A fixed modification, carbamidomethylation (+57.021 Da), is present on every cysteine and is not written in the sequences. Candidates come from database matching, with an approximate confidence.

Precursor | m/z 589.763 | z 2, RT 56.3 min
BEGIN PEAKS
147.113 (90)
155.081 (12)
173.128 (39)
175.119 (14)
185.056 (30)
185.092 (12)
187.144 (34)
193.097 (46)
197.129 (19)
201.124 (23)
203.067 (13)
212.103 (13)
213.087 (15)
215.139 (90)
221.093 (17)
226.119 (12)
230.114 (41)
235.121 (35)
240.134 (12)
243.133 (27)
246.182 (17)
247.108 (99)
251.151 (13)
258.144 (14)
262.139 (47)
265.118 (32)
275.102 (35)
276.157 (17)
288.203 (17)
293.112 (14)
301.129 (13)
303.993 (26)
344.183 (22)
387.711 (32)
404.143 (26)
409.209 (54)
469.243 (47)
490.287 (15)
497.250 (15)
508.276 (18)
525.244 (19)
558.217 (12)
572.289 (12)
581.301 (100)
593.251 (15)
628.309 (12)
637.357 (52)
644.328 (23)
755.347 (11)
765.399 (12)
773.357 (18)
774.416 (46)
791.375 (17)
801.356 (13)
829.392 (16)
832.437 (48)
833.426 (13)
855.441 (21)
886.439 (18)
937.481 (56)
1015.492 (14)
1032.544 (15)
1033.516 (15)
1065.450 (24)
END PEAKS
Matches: {"GYESGFM[Oxidation]LMK": "45%", "GYESGFMLM[Oxidation]K": "45%"}
Protein: Fibrillin 3 (FBN3, F1MZD0); Residues: 1111-1120; Neutral mass: 1177.511 Da
Peak annotations (best match):
BEGIN PEAKS
147.113 (90) <y1>
155.081 (12) <unknown>
173.128 (39) <unknown>
175.119 (14) <unknown>
185.056 (30) <unknown>
185.092 (12) <unknown>
187.144 (34) <unknown>
193.097 (46) <a2>
197.129 (19) <unknown>
201.124 (23) <unknown>
203.067 (13) <unknown>
212.103 (13) <unknown>
213.087 (15) <unknown>
215.139 (90) <unknown>
221.093 (17) <b2>
226.119 (12) <unknown>
230.114 (41) <unknown>
235.121 (35) <unknown>
240.134 (12) <unknown>
243.133 (27) <unknown>
246.182 (17) <unknown>
247.108 (99) <unknown>
251.151 (13) <unknown>
258.144 (14) <unknown>
262.139 (47) <unknown>
265.118 (32) <unknown>
275.102 (35) <unknown>
276.157 (17) <unknown>
288.203 (17) <unknown>
293.112 (14) <unknown>
301.129 (13) <unknown>
303.993 (26) <unknown>
344.183 (22) <unknown>
387.711 (32) <unknown>
404.143 (26) <unknown>
409.209 (54) <unknown>
469.243 (47) <unknown>
490.287 (15) <unknown>
497.250 (15) <unknown>
508.276 (18) <unknown>
525.244 (19) <unknown>
558.217 (12) <unknown>
572.289 (12) <unknown>
581.301 (100) <unknown>
593.251 (15) <unknown>
628.309 (12) <unknown>
637.357 (52) <unknown>
644.328 (23) <unknown>
755.347 (11) <unknown>
765.399 (12) <y7-CH4SO>
773.357 (18) <unknown>
774.416 (46) <unknown>
791.375 (17) <unknown>
801.356 (13) <unknown>
829.392 (16) <y7>
832.437 (48) <unknown>
833.426 (13) <unknown>
855.441 (21) <unknown>
886.439 (18) <unknown>
937.481 (56) <unknown>
1015.492 (14) <unknown>
1032.544 (15) <unknown>
1033.516 (15) <unknown>
1065.450 (24) <unknown>
END PEAKS

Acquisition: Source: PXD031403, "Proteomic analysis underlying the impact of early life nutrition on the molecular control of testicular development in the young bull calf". The material is from Bos taurus. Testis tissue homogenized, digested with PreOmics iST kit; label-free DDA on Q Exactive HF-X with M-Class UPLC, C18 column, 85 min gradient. Protein digestion was performed with trypsin. Fragmentation used: HCD.